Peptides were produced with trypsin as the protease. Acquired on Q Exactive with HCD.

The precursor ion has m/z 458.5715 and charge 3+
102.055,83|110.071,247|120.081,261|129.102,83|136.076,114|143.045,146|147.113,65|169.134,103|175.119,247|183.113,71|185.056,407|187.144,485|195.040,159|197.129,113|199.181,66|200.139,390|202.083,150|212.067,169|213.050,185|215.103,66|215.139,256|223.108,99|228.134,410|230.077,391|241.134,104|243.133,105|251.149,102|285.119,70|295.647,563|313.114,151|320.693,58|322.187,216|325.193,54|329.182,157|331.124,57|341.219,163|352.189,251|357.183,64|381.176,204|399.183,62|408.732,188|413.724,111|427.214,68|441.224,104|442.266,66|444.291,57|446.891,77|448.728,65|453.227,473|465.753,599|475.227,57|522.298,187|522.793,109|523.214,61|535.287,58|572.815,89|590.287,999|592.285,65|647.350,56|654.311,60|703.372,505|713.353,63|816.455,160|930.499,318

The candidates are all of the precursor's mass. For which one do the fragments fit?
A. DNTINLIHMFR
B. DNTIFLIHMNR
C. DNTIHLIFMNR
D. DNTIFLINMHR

A, sequence DNTINLIHMFR. Matched b and y ion counts: 15 for A, 7 for B, 7 for C and 7 for D.

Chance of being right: 0.99
Peak labels: 110.071: imm H, 120.081: imm F, 175.119: y1, 187.144: int TI-CO, 197.129: int TI-H2O, 200.139: int IN-CO, 202.083: a2, 212.067: b2-H2O, 213.050: b2-NH3, 215.139: int TI, 228.134: int IN, 230.077: b2, 251.149: int IH, 295.647: y4++, 313.114: b3-H2O, 322.187: y2, 329.182: int NTI, 331.124: b3, 341.219: int INL, 352.189: y5++, 408.732: y6++, 442.266: int TINL, 453.227: y3, 465.753: y7++, 522.298: y8++, 572.815: y9++, 590.287: y4, 654.311: b6-NH3, 703.372: y5, 816.455: y6, 930.499: y7